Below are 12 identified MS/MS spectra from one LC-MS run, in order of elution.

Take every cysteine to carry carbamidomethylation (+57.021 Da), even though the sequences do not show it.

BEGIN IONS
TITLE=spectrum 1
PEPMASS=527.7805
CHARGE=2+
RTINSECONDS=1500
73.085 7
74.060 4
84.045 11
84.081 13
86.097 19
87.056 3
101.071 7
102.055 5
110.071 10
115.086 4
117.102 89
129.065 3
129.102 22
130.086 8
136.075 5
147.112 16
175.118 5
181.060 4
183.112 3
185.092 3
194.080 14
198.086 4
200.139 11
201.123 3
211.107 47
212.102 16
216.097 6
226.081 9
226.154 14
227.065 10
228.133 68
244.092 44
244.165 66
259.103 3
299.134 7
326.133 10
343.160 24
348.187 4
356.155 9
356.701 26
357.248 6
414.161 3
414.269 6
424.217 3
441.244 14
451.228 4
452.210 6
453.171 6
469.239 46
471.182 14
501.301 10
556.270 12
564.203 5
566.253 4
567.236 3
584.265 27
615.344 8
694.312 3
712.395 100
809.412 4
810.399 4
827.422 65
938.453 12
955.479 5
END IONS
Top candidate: VQDPNSGLPK
Posterior probability: 99%
Error: +0.9 ppm; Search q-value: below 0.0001; Precursor neutral mass: 1053.546 Da; Order not fixed by the main ion series: none
Peaks accounted for:
m/z 147.112: y1
m/z 244.165: y2
m/z 357.248: y3
m/z 414.269: y4
m/z 501.301: y5
m/z 615.344: y6
m/z 712.395: y7
m/z 356.701: y7²⁺
m/z 827.422: y8
m/z 955.479: y9
m/z 228.133: b2
m/z 343.160: b3
m/z 129.102: y1-H2O
m/z 130.086: y1-NH3
m/z 226.154: y2-H2O
m/z 348.187: y7-NH3²⁺
m/z 809.412: y8-H2O
m/z 810.399: y8-NH3
m/z 938.453: y9-NH3
m/z 469.239: y9-H2O²⁺
m/z 211.107: b2-NH3
m/z 326.133: b3-NH3
m/z 200.139: a2
m/z 212.102: int PN
m/z 216.097: int QD-CO
m/z 244.092: int QD
m/z 259.103: int NSG
m/z 299.134: int PNS
m/z 356.155: int PNSG
m/z 414.161: int DPNS
m/z 84.045: immonium Q-NH3
m/z 84.081: immonium K-NH3
m/z 86.097: immonium L/I
m/z 87.056: immonium N
m/z 101.071: immonium Q

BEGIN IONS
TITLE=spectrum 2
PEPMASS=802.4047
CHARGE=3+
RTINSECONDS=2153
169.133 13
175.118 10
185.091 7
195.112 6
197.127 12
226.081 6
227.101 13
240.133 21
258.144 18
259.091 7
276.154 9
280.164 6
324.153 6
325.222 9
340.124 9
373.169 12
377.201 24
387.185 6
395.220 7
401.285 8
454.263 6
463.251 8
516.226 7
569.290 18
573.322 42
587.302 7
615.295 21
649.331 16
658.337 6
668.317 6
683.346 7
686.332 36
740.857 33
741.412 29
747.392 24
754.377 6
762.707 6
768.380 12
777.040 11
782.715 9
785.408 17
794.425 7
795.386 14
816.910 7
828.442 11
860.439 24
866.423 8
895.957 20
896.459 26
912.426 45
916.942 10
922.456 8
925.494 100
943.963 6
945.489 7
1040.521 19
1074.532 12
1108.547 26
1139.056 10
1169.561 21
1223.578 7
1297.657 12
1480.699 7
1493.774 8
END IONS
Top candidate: KEEEVAPEPVKEDPSPAPVTEK
Posterior probability: 99%
Error: -3.6 ppm; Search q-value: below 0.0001; Protein's organism: Sparus aurata; Precursor neutral mass: 2404.192 Da; Order not fixed by the main ion series: P7-E8, P9-V10, P16-A17, P18-V19, E21-K22
Peaks accounted for:
m/z 276.154: y2
m/z 377.201: y3
m/z 573.322: y5
m/z 741.412: y7
m/z 828.442: y8
m/z 925.494: y9
m/z 463.251: y9²⁺
m/z 1040.521: y10
m/z 1169.561: y11
m/z 1297.657: y12
m/z 649.331: y12²⁺
m/z 1493.774: y14
m/z 747.392: y14²⁺
m/z 860.439: y16²⁺
m/z 895.957: y17²⁺
m/z 945.489: y18²⁺
m/z 1074.532: y20²⁺
m/z 1139.056: y21²⁺
m/z 258.144: b2
m/z 387.185: b3
m/z 516.226: b4
m/z 615.295: b5
m/z 686.332: b6
m/z 912.426: b8
m/z 1108.547: b10
m/z 683.346: b12²⁺
m/z 1480.699: b13
m/z 740.857: b13²⁺
m/z 916.942: b17²⁺
m/z 240.133: b2-H2O
m/z 185.091: b3-H2O²⁺
m/z 668.317: b6-H2O
m/z 587.302: a5
m/z 658.337: a6
m/z 169.133: int PV-CO
m/z 197.127: int PV
m/z 227.101: int PE
m/z 259.091: int EE
m/z 324.153: int PEP
m/z 325.222: int PVK
m/z 373.169: int KED
m/z 454.263: int EPVK
m/z 569.290: int PVKED
m/z 896.459: y17²⁺ 13C

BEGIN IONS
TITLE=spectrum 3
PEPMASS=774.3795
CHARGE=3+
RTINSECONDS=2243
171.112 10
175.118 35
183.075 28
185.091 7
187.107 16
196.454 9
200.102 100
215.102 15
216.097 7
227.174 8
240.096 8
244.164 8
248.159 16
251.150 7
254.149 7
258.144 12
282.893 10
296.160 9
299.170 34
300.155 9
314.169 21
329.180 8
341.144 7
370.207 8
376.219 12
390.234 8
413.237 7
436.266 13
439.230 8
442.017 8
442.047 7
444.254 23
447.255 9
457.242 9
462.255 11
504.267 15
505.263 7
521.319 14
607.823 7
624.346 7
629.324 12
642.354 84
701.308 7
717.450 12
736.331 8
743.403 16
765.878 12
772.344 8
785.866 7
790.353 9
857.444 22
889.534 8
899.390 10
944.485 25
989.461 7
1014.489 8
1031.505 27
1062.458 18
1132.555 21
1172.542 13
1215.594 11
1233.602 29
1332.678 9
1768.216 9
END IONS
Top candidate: AQVASASSSEAVTTSSNTPTPATR
Posterior probability: 99%
Error: +1.0 ppm; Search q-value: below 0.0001; Protein's organism: Sparus aurata; Precursor neutral mass: 2320.117 Da; Order not fixed by the main ion series: A1-Q2, A6-A11, P19-T20, P21-T23
Peaks accounted for:
m/z 175.118: y1
m/z 444.254: y4
m/z 642.354: y6
m/z 743.403: y7
m/z 857.444: y8
m/z 1031.505: y10
m/z 1132.555: y11
m/z 1233.602: y12
m/z 1332.678: y13
m/z 200.102: b2
m/z 299.170: b3
m/z 370.207: b4
m/z 457.242: b5
m/z 624.346: y6-H2O
m/z 1014.489: y10-NH3
m/z 1215.594: y12-H2O
m/z 183.075: b2-NH3
m/z 439.230: b5-H2O
m/z 772.344: b9-NH3
m/z 1172.542: b13-NH3
m/z 171.112: int VA
m/z 216.097: int NT
m/z 258.144: int VAS
m/z 296.160: int PTP
m/z 300.155: int EAV
m/z 329.180: int VASA
Probable second peptide in the scan: VDSGQYYCESVNK [z=2] - b2 215.102, y4 447.255, y6 736.331, y7 899.390, y8 1062.458

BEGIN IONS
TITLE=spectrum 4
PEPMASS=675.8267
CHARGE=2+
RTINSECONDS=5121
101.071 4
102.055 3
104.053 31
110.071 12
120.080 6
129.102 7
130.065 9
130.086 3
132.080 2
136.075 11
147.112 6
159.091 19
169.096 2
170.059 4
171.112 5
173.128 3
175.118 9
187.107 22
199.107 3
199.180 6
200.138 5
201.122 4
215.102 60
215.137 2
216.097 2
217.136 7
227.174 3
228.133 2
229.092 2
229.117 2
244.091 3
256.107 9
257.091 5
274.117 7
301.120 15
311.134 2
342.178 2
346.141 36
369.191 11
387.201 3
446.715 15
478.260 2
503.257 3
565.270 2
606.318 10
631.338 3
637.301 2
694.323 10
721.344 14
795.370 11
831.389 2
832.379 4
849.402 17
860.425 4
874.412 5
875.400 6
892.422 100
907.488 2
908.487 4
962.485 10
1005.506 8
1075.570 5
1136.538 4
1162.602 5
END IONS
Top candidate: DVMLPTGSFNNR
Posterior probability: 99%
Error: -0.7 ppm; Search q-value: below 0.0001; Protein's organism: Sparus aurata; Precursor neutral mass: 1349.639 Da; Order not fixed by the main ion series: D1-V2, S8-N11
Peaks accounted for:
m/z 175.118: y1
m/z 637.301: y5
m/z 694.323: y6
m/z 795.370: y7
m/z 892.422: y8
m/z 446.715: y8²⁺
m/z 1005.506: y9
m/z 503.257: y9²⁺
m/z 1136.538: y10
m/z 215.102: b2
m/z 346.141: b3
m/z 874.412: y8-H2O
m/z 875.400: y8-NH3
m/z 187.107: a2
m/z 171.112: int PT-CO
m/z 199.107: int PT
m/z 229.092: int NN
m/z 104.053: immonium M
m/z 120.080: immonium F
Probable second peptide in the scan: WSLLQDQTTTR [z=2] - b2 274.117, b3 387.201, y4 478.260, y5 606.318, y6 721.344, y7 849.402, y8 962.485, y9 1075.570, y10 1162.602

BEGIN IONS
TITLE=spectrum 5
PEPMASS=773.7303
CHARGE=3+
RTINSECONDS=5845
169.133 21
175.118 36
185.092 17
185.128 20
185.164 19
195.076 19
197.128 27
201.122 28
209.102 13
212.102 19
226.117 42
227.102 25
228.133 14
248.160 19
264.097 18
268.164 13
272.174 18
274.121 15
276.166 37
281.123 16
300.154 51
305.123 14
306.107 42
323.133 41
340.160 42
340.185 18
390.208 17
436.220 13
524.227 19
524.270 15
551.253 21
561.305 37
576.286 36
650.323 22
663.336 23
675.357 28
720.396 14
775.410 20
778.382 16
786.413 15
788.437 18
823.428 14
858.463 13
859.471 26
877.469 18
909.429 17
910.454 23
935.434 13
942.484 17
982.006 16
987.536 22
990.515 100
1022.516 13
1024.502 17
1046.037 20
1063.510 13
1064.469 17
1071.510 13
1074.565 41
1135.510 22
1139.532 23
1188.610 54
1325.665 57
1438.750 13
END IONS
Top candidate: NPQPELTTIHNSGAALVWSQR
Posterior probability: 99%
Error: -3.3 ppm; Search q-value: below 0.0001; Protein's organism: Sparus aurata; Precursor neutral mass: 2318.169 Da; Order not fixed by the main ion series: N1-P2, P4-E5, L6-T8, G13-A14, S19-Q20
Peaks accounted for:
m/z 175.118: y1
m/z 390.208: y3
m/z 576.286: y4
m/z 675.357: y5
m/z 788.437: y6
m/z 859.471: y7
m/z 987.536: y9
m/z 1074.565: y10
m/z 1188.610: y11
m/z 1325.665: y12
m/z 663.336: y12²⁺
m/z 1438.750: y13
m/z 877.469: y16²⁺
m/z 990.515: y18²⁺
m/z 212.102: b2
m/z 340.160: b3
m/z 982.006: y18-NH3²⁺
m/z 1046.037: y19-NH3²⁺
m/z 195.076: b2-NH3
m/z 323.133: b3-NH3
m/z 185.128: int AL
m/z 226.117: int PQ
m/z 227.102: int PE
m/z 340.185: int PEL

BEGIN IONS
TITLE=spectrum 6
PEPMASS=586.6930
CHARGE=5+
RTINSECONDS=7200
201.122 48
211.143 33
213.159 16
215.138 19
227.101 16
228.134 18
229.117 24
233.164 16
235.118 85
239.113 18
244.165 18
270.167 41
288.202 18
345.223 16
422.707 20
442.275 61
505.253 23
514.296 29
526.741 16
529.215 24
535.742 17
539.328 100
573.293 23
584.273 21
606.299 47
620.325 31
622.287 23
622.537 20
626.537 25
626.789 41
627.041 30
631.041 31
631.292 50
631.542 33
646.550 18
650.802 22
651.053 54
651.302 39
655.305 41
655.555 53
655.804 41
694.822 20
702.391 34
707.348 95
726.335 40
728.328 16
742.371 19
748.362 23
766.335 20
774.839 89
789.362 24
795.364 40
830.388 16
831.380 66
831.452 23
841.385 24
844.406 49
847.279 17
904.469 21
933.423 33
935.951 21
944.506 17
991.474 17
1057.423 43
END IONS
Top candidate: VVLPHTTGSDRISDPESFFHTTGCLR
Posterior probability: 90%
Error: +3.3 ppm; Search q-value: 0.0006; Protein's organism: Sparus aurata; Precursor neutral mass: 2928.429 Da; Order not fixed by the main ion series: V1-H5, T6-D14, P15-F18, G23-C24, L25-R26
Peaks accounted for:
m/z 288.202: y2
m/z 505.253: y4
m/z 606.299: y5
m/z 707.348: y6
m/z 844.406: y7
m/z 422.707: y7²⁺
m/z 991.474: y8
m/z 726.335: y12²⁺
m/z 795.364: y21³⁺
m/z 774.839: y13-H2O²⁺

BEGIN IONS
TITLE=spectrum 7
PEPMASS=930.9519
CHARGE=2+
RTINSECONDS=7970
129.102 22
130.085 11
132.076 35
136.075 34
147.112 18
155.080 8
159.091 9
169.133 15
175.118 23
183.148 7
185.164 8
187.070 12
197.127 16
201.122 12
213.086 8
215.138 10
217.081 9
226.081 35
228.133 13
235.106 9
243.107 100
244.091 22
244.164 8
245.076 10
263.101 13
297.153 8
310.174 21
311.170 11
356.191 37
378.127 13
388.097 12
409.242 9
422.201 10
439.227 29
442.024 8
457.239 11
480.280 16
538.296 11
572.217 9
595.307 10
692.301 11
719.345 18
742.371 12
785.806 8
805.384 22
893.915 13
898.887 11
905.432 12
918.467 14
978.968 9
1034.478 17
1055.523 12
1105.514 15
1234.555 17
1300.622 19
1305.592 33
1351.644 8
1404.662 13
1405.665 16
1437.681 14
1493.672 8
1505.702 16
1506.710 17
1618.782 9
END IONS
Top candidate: NQLTVAEAEYFDAVYK
Posterior probability: 99%
Error: -2.6 ppm; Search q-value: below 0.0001; Precursor neutral mass: 1859.889 Da; Order not fixed by the main ion series: N1-Q2
Peaks accounted for:
m/z 147.112: y1
m/z 310.174: y2
m/z 409.242: y3
m/z 480.280: y4
m/z 595.307: y5
m/z 742.371: y6
m/z 905.432: y7
m/z 1034.478: y8
m/z 1105.514: y9
m/z 1234.555: y10
m/z 1305.592: y11
m/z 1404.662: y12
m/z 1505.702: y13
m/z 1618.782: y14
m/z 243.107: b2
m/z 356.191: b3
m/z 457.239: b4
m/z 129.102: y1-H2O
m/z 130.085: y1-NH3
m/z 226.081: b2-NH3
m/z 439.227: b4-H2O
m/z 538.296: b5-H2O
m/z 187.070: int DA
m/z 197.127: int LT-H2O
m/z 201.122: int TV
m/z 215.138: int LT
m/z 136.075: immonium Y
m/z 1405.665: y12 13C
m/z 1506.710: y13 13C
Probable second peptide in the scan: FDDEEAQAVYWHSSAHILGEAMER [z=3] - y1 175.118, b2 263.101, b3 378.127, y6 692.301, y7 805.384, y8 918.467, y9 1055.523, y12 1300.622, y13 1437.681

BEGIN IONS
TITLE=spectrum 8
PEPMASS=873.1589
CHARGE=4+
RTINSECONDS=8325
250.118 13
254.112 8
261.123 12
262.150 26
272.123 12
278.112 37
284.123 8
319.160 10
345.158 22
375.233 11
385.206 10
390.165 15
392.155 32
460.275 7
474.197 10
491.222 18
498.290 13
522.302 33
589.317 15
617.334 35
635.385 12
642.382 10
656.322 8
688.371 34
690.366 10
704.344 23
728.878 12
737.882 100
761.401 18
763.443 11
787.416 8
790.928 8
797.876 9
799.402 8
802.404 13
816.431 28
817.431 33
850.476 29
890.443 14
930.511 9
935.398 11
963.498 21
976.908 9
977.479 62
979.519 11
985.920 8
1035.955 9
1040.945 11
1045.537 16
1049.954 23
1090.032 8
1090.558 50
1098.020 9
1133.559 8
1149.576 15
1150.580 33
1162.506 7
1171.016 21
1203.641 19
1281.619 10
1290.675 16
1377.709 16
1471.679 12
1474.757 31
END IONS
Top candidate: HSDGSQDSISLNHTFNETQIEWFQAGSALNR
Posterior probability: 90%
Error: +2.4 ppm; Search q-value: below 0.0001; Protein's organism: Sparus aurata; Precursor neutral mass: 3488.606 Da; Order not fixed by the main ion series: H1-E17, I20-E21, G26-R31
Peaks accounted for:
m/z 617.334: y6
m/z 688.371: y7
m/z 816.431: y8
m/z 963.498: y9
m/z 1149.576: y10
m/z 935.398: b17²⁺
m/z 985.920: b18²⁺
m/z 1049.954: b19²⁺
m/z 1171.016: b21²⁺
m/z 799.402: y8-NH3
m/z 1040.945: b19-H2O²⁺
m/z 1162.506: b21-NH3²⁺

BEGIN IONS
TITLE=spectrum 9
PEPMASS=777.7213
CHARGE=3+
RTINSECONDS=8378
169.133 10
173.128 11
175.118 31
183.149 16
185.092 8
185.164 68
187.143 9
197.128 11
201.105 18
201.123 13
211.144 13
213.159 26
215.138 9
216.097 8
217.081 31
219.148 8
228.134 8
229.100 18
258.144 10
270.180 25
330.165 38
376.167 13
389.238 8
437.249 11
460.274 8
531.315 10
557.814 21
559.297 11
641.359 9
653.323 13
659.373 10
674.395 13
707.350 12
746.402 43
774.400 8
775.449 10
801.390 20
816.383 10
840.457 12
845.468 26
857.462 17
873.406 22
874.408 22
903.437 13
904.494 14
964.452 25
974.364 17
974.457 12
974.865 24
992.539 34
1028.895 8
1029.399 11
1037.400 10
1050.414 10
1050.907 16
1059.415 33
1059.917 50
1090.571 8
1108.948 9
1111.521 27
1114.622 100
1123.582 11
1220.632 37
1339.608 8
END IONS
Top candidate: KLGVENCYFPMFVSQAALEK
Posterior probability: 99%
Error: -0.8 ppm; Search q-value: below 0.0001; Protein's organism: Sparus aurata; Precursor neutral mass: 2330.142 Da; Order not fixed by the main ion series: K1-N6, L18-K20
Peaks accounted for:
m/z 389.238: y3
m/z 460.274: y4
m/z 531.315: y5
m/z 659.373: y6
m/z 746.402: y7
m/z 845.468: y8
m/z 992.539: y9
m/z 1123.582: y10
m/z 1220.632: y11
m/z 641.359: b6
m/z 801.390: b7
m/z 964.452: b8
m/z 1111.521: b9
m/z 1339.608: b11
m/z 258.144: y2-H2O
m/z 270.180: int LGV
m/z 376.167: int FPM

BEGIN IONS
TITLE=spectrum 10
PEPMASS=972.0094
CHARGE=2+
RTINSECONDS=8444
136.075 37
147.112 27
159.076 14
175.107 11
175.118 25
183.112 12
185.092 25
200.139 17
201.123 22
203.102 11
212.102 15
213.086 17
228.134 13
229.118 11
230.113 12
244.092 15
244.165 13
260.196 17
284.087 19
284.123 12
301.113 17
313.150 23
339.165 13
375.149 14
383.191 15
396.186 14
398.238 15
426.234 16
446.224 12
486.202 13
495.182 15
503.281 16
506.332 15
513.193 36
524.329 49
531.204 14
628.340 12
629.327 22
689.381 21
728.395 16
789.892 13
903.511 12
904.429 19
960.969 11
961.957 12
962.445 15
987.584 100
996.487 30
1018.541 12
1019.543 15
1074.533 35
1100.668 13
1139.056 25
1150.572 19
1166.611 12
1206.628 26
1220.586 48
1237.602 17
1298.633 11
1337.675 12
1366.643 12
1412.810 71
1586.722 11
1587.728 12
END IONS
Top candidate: EGDQTPTNIPADVVFVLK
Posterior probability: 90%
Error: -0.3 ppm; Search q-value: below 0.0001; Protein's organism: Sparus aurata; Precursor neutral mass: 1942.004 Da; Order not fixed by the main ion series: E1-T5, P6-N8, P10-V14, F15-V16
Peaks accounted for:
m/z 147.112: y1
m/z 260.196: y2
m/z 506.332: y4
m/z 987.584: y9
m/z 1100.668: y10
m/z 1412.810: y13
m/z 531.204: b5
m/z 284.087: b3-H2O
m/z 513.193: b5-H2O
m/z 159.076: a2
m/z 284.123: int PAD
m/z 301.113: int GDQ
m/z 313.150: int PTN
m/z 383.191: int PADV
m/z 426.234: int PTNI
m/z 629.327: int PADVVF
Probable second peptide in the scan: QVQGYESPEFMNLFPR [z=2] - y1 175.118, b2 228.134, y9 1150.572, y10 1237.602, y11 1366.643, y13 1586.722

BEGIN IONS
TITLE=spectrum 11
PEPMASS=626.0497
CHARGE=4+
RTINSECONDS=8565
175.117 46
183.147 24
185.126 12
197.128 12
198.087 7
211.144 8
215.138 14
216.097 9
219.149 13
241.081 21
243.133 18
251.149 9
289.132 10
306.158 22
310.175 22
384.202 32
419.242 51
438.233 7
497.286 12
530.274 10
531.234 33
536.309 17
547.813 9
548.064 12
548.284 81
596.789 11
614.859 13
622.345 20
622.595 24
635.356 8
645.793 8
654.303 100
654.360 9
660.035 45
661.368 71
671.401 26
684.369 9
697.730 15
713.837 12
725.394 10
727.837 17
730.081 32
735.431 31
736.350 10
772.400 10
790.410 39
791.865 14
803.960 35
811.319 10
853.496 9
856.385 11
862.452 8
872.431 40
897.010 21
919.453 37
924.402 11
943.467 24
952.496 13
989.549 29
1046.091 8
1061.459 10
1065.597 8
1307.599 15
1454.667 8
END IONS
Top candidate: FVHLLDHSDQDFQEELELMR
Posterior probability: 99%
Error: +0.2 ppm; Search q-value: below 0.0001; Protein's organism: Sparus aurata; Precursor neutral mass: 2500.170 Da; Order not fixed by the main ion series: F1-H3, L5-D6, S8-Q10
Peaks accounted for:
m/z 175.117: y1
m/z 306.158: y2
m/z 419.242: y3
m/z 548.284: y4
m/z 661.368: y5
m/z 790.410: y6
m/z 919.453: y7
m/z 384.202: b3
m/z 497.286: b4
m/z 725.394: b6
m/z 862.452: b7
m/z 596.789: b10²⁺
m/z 1307.599: b11
m/z 654.303: b11²⁺
m/z 1454.667: b12
m/z 727.837: b12²⁺
m/z 791.865: b13²⁺
m/z 856.385: b14²⁺
m/z 289.132: y2-NH3
m/z 530.274: y4-H2O
m/z 772.400: y6-H2O
m/z 645.793: b11-NH3²⁺
m/z 219.149: a2
m/z 215.138: int EL-CO
m/z 243.133: int EL
m/z 251.149: int HL

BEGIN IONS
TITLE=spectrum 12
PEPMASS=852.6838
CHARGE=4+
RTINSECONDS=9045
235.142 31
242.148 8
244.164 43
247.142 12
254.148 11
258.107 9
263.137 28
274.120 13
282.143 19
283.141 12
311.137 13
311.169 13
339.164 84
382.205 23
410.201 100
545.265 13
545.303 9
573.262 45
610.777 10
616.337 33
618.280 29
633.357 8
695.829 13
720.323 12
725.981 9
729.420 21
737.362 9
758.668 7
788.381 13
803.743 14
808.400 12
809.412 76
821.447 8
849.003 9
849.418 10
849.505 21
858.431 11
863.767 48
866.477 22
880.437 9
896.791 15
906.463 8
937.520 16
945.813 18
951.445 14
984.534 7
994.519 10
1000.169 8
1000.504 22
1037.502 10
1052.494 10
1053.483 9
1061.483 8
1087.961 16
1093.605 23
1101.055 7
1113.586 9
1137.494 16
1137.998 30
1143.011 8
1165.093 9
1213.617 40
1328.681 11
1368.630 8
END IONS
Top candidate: (-17.03)-QLGGAYFVYPGASHNRFEHSIGVAHLAGELAR
Posterior probability: 90%
Error: +3.0 ppm; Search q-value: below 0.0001; Precursor neutral mass: 3406.706 Da; Order not fixed by the main ion series: Q1-G3, G11-A12, S13-I21, G22-V23, G28-R32
Peaks accounted for:
m/z 545.303: y5
m/z 616.337: y6
m/z 729.420: y7
m/z 866.477: y8
m/z 937.520: y9
m/z 1093.605: y11
m/z 1101.055: y20²⁺
m/z 1165.093: y22²⁺
m/z 1213.617: y23²⁺
m/z 809.412: y23³⁺
m/z 863.767: y24³⁺
m/z 896.791: y25³⁺
m/z 945.813: y26³⁺
m/z 1000.169: y27³⁺
m/z 282.143: b3
m/z 339.164: b4
m/z 410.201: b5
m/z 573.262: b6
m/z 720.323: b7
m/z 254.148: a3
m/z 311.169: a4
m/z 382.205: a5
m/z 545.265: a6
m/z 235.142: int VY-CO
m/z 242.148: int LAG
m/z 247.142: int FV
m/z 258.107: int AGE
m/z 263.137: int VY
m/z 283.141: int YF-CO
m/z 311.137: int YF
m/z 1000.504: y27³⁺ 13C

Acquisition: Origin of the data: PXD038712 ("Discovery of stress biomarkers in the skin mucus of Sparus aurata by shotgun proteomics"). Source organism: Sparus aurata. Recorded for this sample: material: skin mucus; treatment: hypoxia. The protease here was trypsin. Mass spectrometer: Q Exactive.